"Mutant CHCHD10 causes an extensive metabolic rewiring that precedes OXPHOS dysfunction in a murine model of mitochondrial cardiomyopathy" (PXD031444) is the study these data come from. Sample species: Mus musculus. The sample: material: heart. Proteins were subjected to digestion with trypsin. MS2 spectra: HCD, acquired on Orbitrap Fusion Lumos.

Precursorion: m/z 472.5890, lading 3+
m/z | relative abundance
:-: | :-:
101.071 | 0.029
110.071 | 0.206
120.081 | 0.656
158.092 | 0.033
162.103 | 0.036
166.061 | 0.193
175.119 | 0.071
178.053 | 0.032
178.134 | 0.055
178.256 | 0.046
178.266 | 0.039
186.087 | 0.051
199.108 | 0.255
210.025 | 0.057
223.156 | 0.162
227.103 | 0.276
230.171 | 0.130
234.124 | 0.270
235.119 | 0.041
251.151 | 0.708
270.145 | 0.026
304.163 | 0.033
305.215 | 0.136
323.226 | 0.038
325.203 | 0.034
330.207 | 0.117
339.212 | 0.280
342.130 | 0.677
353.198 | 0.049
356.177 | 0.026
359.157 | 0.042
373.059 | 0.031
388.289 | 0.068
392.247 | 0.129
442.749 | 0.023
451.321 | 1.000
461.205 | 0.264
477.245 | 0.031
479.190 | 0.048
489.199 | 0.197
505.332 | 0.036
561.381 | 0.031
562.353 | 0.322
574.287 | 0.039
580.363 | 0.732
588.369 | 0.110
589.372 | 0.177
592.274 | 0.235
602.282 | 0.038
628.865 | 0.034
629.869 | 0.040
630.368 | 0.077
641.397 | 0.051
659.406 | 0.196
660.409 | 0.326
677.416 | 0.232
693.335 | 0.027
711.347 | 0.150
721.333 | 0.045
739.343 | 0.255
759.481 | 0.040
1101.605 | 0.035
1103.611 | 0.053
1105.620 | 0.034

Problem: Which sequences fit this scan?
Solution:
#1 LHPEDFPEK[+304.2071] (confident)

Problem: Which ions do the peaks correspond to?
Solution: immonium H = 110.07; immonium F = 120.08; internal PE-CO = 199.11; a2 = 223.16; internal PE = 227.10; internal HP = 235.12; b2 = 251.15; cleaved tag = 305.22; y3-H2O(2+) = 330.21; y3(2+) = 339.21; internal PED = 342.13; y1 = 451.32; b4 = 477.25; internal HPED = 479.19; internal PEDF = 489.20; y2-H2O = 562.35; y2 = 580.36; b5 = 592.27; y3-H2O = 659.41; y3 = 677.42; a6 = 711.35; b6-H2O = 721.33; b6 = 739.34